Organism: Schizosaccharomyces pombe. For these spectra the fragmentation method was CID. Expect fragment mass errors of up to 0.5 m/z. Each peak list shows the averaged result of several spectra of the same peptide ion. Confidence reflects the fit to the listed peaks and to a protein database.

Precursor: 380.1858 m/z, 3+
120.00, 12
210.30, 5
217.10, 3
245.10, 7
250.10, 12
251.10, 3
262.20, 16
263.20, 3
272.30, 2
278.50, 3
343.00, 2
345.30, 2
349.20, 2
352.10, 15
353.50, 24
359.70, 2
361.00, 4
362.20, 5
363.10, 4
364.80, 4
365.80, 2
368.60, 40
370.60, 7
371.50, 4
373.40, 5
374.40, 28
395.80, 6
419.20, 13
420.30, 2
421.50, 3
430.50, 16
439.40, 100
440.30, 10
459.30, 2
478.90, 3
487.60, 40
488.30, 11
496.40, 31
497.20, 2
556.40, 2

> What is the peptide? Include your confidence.
FNSSFHPFR - almost certain

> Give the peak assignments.
120.00 is immonium F; 245.10 is b2-NH3; 262.20 is b2; 349.20 is b3; 374.40 is precursor-H2O 3+; 395.80 is y6 2+; 419.20 is y3; 420.30 is y3 isotope; 430.50 is y7-H2O 2+; 439.40 is y7 2+; 496.40 is y8 2+; 556.40 is y4

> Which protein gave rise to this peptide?
Probable ubiquitin fusion degradation protein C12B10.01c (SPAC12B10.01c, Q10435), residues 352 to 360.

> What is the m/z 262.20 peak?
The annotation at m/z 262.20 is b2, which stands for the first 2 residues (FN), charge 1+.